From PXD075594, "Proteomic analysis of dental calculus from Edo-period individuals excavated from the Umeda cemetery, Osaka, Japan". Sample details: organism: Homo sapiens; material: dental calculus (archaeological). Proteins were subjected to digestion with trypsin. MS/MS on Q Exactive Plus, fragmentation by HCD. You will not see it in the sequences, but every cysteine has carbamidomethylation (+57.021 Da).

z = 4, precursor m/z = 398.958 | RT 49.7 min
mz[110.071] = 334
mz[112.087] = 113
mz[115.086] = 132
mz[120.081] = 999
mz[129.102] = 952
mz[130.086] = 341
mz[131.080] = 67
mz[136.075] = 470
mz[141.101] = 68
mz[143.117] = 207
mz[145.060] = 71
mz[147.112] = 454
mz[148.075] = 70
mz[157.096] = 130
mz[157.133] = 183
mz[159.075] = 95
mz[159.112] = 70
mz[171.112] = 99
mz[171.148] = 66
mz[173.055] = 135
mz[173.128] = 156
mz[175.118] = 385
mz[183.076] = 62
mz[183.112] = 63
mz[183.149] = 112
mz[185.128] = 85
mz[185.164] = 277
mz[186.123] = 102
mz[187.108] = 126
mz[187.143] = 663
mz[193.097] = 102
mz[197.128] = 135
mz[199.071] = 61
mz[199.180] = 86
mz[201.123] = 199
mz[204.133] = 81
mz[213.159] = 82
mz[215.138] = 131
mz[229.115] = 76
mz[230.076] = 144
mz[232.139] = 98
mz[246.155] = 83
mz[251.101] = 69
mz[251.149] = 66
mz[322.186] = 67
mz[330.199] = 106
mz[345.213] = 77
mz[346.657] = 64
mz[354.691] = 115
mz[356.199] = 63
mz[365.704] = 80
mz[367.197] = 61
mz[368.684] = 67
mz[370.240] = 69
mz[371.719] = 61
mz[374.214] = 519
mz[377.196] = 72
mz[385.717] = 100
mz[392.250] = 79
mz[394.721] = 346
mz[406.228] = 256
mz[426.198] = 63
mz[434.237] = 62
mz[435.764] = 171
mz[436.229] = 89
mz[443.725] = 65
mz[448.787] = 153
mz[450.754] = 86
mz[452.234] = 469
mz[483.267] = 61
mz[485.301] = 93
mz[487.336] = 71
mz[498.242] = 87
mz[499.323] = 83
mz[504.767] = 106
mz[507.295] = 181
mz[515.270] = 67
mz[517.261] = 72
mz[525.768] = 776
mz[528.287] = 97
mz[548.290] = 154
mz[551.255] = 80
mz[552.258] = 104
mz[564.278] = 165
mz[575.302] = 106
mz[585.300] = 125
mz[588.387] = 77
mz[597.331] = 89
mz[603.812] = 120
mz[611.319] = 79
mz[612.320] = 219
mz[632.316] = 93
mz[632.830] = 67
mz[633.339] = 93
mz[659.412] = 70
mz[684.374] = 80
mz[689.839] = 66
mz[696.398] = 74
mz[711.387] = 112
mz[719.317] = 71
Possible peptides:
1. TLDGGVFDQ[Deamidated]AKRER: very high
Theoretical neutral mass: 1591.7954 Da
Explained intensity: 31%
Stretches of unproven order: T1-L2, D3-G4, A10-E13
Peaks accounted for: 112.09 = imm(R-NH3), 120.08 = imm(F), 175.12 = y(1), 187.14 = a(2), 197.13 = b(2)-H2O, 215.14 = b(2), 230.08 = int DGG, 330.20 = y(5)^2+, 385.72 = y(6)-H2O^2+, 394.72 = y(6)^2+, 426.20 = b(5)-H2O, 443.73 = y(7)-NH3^2+, 452.23 = y(7)^2+, 525.77 = y(8)^2+, 575.30 = y(9)^2+, 603.81 = y(10)^2+, 689.84 = y(12)^2+